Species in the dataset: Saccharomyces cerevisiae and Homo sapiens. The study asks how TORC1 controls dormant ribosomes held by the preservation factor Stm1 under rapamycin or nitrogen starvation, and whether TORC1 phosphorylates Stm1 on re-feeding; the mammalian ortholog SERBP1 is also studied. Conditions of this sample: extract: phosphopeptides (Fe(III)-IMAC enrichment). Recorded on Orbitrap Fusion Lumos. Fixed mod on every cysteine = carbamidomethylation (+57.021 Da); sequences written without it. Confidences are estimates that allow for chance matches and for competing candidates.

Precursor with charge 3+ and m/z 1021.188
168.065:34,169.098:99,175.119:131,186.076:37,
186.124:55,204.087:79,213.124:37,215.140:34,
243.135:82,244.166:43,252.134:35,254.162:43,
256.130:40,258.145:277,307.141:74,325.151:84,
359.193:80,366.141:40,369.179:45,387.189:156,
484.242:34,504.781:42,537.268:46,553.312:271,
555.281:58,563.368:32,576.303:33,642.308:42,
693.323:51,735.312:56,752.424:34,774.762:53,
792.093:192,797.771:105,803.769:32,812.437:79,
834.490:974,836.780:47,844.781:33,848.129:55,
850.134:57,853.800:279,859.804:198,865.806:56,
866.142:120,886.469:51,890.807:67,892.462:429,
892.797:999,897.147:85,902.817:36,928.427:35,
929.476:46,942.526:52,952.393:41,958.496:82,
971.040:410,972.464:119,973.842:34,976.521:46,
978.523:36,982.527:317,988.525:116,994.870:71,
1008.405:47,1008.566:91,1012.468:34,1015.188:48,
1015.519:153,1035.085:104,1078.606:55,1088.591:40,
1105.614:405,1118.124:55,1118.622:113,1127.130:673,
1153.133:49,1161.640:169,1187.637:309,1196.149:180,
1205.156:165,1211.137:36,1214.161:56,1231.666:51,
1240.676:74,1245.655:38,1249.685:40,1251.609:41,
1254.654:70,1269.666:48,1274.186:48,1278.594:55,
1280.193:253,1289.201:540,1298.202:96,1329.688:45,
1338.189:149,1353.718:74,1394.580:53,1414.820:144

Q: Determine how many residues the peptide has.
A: Residue count: 30.

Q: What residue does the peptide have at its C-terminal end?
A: Arginine, R.

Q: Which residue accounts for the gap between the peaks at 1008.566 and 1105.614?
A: A difference of 97.048 is observed; it matches proline (P), residue mass 97.053.

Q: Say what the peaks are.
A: 175.119 y1 +R; 812.437 y8; 1008.566 y10 +PV; 504.781 y10²⁺; 1105.614 y11 +P; 553.312 y11²⁺; 1414.820 y14 +PLV; 834.490 y16²⁺ +PR; 942.526 y18²⁺ +SE; 971.040 y19²⁺ +G; 1035.085 y20²⁺ +K; 1078.606 y21²⁺ +S; 1127.130 y22²⁺ +P; 1338.189 y26²⁺; 258.145 b3 +SGL; 387.189 b4 +E; 484.242 b5 +P; 555.281 b6 +A; 642.308 b7 +S; 1394.580 b14; 1088.591 y11-NH3; 1118.124 y22-H2O²⁺; 1118.622 y22-NH3²⁺; 1161.640 y23-H3PO4²⁺; 1205.156 y24-H3PO4²⁺; 1240.676 y25-H3PO4²⁺; 1289.201 y26-H3PO4²⁺; 1329.688 y26-NH3²⁺; 1353.718 y27-H3PO4²⁺; 369.179 b4-H2O; 537.268 b6-H2O; 978.523 b20-H3PO4²⁺; 359.193 a4; 988.525 precursor-H3PO4³⁺; 1015.188 precursor-H2O³⁺; 1015.519 precursor-NH3³⁺; 169.098 internal PA; 186.124 internal KG; 215.140 internal TI; 243.135 internal LE; 254.162 internal PR; 256.130 internal PAS; 563.368 internal PRPLV

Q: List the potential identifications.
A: SGLEPASS[Phospho]PSKGSEPRPLVPPVSGHATIAR
Posterior probability: 0.95

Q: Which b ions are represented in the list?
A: b3, b4, b5, b6, b7 and b14.